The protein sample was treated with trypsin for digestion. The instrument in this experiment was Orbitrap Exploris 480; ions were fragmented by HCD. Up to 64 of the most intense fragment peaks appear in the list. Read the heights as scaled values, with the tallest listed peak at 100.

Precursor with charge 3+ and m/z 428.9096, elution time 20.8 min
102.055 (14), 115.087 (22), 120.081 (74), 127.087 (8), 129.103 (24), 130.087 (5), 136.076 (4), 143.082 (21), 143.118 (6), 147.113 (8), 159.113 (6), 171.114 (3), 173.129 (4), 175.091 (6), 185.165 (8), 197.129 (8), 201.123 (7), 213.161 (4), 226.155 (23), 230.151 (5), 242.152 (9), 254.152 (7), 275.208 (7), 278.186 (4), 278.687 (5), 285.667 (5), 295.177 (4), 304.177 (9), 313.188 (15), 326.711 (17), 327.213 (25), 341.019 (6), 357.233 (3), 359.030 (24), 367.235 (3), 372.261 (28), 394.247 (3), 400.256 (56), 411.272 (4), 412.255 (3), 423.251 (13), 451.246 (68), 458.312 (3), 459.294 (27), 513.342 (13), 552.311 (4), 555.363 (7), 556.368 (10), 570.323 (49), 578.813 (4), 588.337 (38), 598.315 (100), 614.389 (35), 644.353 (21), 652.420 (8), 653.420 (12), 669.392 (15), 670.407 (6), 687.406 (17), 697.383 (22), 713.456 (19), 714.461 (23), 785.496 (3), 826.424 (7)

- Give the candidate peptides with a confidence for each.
  RFFFVESPKK
Match confidence: 0.99

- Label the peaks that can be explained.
  b4 = 598.315, Imm-F = 120.081, b3 = 451.246, y5-H2O = 570.323, y5 = 588.337, y3 = 372.261, y4 = 459.294, y1-H2O = 129.103, PK internal = 226.155, b5 = 697.383, y6 = 687.406, y6-H2O = 669.392, SPK internal = 313.188, Imm-E = 102.055, a3 = 423.251, b2 = 304.177, y1 = 147.113, b6 = 826.424, y2 = 275.208, y5-H2O++ = 285.667, y4++ = 230.151, y1-NH3 = 130.087, SPK-H2O internal = 295.177
Probable second peptide in the scan: AAVTIPGVK (2+, m/z 428.27): b2 = 143.082, b3 = 242.152, y4 = 400.256, y5 = 513.342, y6 = 614.389, y7 = 713.456